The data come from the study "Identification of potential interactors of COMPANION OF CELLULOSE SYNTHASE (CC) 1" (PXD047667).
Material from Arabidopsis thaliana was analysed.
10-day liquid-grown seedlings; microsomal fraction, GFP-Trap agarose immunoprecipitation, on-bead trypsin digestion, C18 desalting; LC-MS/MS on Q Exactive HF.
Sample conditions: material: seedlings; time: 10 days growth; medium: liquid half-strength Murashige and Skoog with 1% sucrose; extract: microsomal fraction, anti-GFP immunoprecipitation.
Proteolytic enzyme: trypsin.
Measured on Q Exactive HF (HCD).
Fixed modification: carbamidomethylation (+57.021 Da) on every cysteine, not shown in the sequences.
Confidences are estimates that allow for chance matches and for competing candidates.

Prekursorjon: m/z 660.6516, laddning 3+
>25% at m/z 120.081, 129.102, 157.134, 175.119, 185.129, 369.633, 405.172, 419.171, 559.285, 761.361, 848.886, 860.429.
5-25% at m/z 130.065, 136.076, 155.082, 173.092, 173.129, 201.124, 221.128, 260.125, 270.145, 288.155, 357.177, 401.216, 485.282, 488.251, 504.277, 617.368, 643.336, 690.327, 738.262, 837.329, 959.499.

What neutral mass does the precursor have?
1978.933 Da; that is (m/z − 1.00728) times 3.

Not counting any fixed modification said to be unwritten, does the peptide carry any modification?
None.

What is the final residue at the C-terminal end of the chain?
Arginine (R)

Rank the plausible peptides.
ALVPGCGGGHDVVAMASPER, confident, 99%

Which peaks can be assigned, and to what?
155.082 is internal-PG; 157.134 is a2; 175.119 is y1; 185.129 is b2; 401.216 is y3; 488.251 is y4; 559.285 is y5; 690.327 is y6; 761.361 is y7; 848.886 is y17++; 860.429 is y8; 959.499 is y9

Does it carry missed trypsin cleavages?
Count: 0.

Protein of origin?
Thiocyanate methyltransferase 1 (HOL1, Q0WP12), residues 70 to 89; number of other genes with the same peptide: 1.